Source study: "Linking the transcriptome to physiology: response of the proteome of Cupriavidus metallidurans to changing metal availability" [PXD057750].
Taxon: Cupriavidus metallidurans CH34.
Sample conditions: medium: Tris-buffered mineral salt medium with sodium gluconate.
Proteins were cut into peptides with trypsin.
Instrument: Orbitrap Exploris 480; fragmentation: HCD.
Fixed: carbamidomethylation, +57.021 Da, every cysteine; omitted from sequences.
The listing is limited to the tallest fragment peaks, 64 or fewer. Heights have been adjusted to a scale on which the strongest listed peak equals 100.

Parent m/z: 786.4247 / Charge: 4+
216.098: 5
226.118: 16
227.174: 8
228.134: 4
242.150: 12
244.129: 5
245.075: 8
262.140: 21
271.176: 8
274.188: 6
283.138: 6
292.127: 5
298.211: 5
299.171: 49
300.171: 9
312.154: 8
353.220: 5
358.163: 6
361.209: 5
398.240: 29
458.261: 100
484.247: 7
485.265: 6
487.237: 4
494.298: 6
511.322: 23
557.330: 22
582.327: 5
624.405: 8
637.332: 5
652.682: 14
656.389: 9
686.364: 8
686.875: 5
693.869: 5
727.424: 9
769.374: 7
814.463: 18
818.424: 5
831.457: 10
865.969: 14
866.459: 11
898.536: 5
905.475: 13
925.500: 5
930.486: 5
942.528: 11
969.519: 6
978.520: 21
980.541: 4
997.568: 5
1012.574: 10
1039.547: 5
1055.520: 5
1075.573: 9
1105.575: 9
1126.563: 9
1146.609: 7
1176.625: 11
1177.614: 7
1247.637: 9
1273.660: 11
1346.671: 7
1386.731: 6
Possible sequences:
* ANIVIIGTGGTIAGAGAAATNTAAYQSAVVPVDK (prob. 0.90)
Modifications: none | Theoretical neutral mass: 3141.6670 Da | Precursor error: +0.9 ppm | Cleavages seen: 15 of 33 | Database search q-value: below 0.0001 | Source protein: Periplasmic L-asparaginase II (ansB, Q1LN10) | Location: 49-82 | Order taken from the database: A1-I3, G7-T11, I12-A23, D33-K34
Ions assigned:
mz,ion
458.261,y(4)
299.171,b(3)
398.240,b(4)
511.322,b(5)
557.330,y(5)
262.140,y(2)
814.463,y(8)
242.150,IAG internal
942.528,y(9)
1176.625,y(11)
1105.575,y(10)
727.424,y(7)
656.389,y(6)
624.405,b(6)
227.174,II internal
271.176,a(3)
312.154,PVD internal
494.298,b(5)-NH3
244.129,y(2)-H2O
997.568,b(11)
361.209,y(3)
925.500,y(9)-NH3
292.127,YQ internal
216.098,TN internal
228.134,NI internal
980.541,b(11)-NH3